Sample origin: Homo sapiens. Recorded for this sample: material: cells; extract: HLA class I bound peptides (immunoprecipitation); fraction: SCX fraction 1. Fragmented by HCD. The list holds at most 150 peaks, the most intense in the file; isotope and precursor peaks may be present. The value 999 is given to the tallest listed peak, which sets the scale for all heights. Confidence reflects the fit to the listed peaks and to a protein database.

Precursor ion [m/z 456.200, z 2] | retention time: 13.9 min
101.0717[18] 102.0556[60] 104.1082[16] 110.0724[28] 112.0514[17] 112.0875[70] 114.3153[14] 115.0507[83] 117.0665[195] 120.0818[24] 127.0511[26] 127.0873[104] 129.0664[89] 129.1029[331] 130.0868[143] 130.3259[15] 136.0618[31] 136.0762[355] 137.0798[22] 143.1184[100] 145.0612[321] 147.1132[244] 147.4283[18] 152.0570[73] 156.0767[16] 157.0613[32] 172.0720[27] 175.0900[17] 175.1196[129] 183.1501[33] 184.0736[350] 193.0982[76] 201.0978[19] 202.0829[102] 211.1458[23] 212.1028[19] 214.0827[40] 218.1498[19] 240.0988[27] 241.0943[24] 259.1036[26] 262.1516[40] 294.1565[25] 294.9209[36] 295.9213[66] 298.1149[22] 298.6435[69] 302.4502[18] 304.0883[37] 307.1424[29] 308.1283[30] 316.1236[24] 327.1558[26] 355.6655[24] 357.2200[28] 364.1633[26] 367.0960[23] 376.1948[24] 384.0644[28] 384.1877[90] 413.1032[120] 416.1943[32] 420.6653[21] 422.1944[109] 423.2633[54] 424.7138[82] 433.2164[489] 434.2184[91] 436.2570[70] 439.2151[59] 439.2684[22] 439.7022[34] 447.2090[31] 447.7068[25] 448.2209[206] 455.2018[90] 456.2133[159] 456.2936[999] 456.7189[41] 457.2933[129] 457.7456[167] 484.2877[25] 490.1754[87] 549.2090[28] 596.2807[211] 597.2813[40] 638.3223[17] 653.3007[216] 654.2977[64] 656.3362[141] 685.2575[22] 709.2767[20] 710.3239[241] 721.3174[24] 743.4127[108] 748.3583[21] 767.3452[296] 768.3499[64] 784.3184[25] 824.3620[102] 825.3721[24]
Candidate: SGGGGYGNSR (0.99)
PTMs: none; Explained intensity: 43%; Cleavages seen: 9 of 9; Source protein: ATP-dependent RNA helicase DDX3Y (DDX3Y, O15523); Protein positions: 621-630; Neutral mass: 910.385 Da; Residues the ladder does not order: none
Peak annotations:
- y1, 175.1196
- y2, 262.1516
- y3, 376.1948
- y4, 433.2164
- y5, 596.2807
- y5^2+, 298.6435
- y6, 653.3007
- y6^2+, 327.1558
- y7, 710.3239
- y7^2+, 355.6655
- y8, 767.3452
- y9, 824.3620
- b2, 145.0612
- b3, 202.0829
- b4, 259.1036
- b5, 316.1236
- y4-17, 416.1943
- b2-18, 127.0511
- b3-18, 184.0736
- b4-18, 241.0943
- b5-18, 298.1149
- a2, 117.0665
- internal-GG, 115.0507
- internal-GN, 172.0720
- Imm-R-17, 112.0875
- Imm-Y, 136.0762
- Imm-Y iso1, 137.0798
- y4 iso1, 434.2184
- y5 iso1, 597.2813
- y8 iso1, 768.3499
- y9 iso1, 825.3721